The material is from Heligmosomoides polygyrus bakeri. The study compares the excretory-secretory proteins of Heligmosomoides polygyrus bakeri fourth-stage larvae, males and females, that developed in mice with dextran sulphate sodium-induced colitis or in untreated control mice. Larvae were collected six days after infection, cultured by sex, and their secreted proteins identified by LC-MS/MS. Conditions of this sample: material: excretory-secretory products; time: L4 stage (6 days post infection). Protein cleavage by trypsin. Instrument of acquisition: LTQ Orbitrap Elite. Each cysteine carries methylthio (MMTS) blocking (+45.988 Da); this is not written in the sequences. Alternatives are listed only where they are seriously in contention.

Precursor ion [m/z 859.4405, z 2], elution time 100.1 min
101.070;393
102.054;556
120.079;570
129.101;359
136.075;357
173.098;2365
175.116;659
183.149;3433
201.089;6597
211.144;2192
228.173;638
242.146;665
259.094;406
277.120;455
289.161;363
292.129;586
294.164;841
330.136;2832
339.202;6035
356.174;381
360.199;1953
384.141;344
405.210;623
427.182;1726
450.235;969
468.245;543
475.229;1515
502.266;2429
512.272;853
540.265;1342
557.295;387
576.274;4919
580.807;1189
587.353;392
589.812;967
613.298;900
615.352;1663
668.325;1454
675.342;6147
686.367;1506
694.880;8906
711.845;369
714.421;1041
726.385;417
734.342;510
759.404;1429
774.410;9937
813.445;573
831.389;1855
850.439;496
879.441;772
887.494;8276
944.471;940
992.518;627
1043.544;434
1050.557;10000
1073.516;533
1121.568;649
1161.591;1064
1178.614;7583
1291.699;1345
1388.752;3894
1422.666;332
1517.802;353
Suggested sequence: AEEPIQYIVVTDANR
Reliability: 99%
Modified residues: none
Elemental formula: C75H120N20O26
Precursor error: -1.1 ppm
Bond coverage: 13 of 14
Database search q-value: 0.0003
Source protein: Lipocalin/cytosolic fatty-acid binding domain-containing protein (HPBE_LOCUS17159, A0A183G656)
Location: 153-167
Residues whose order the peaks leave open: A1-E2
Fragment annotation: 175.116 [y1]; 289.161 [y2]; 360.199 [y3]; 475.229 [y4]; 576.274 [y5]; 675.342 [y6]; 774.410 [y7]; 887.494 [y8]; 1050.557 [y9]; 1178.614 [y10]; 589.812 [y10^2]; 1291.699 [y11]; 1388.752 [y12]; 694.880 [y12^2]; 1517.802 [y13]; 759.404 [y13^2]; 201.089 [b2]; 427.182 [b4]; 540.265 [b5]; 668.325 [b6]; 831.389 [b7]; 944.471 [b8]; 1043.544 [b9]; 1161.591 [y10-NH3]; 580.807 [y10-H2O^2]; 686.367 [y12-NH3^2]; 512.272 [a5]; 850.439 [precursor-H2O^2]; 183.149 [PI-CO internal]; 211.144 [PI internal]; 259.094 [EE internal]; 292.129 [QY internal]; 339.202 [PIQ internal]; 405.210 [IQY internal]; 468.245 [EPIQ internal]; 502.266 [PIQY internal]; 615.352 [PIQYI internal]; 714.421 [PIQYIV internal]; 101.070 [imm(Q)]; 102.054 [imm(E)]; 136.075 [imm(Y)]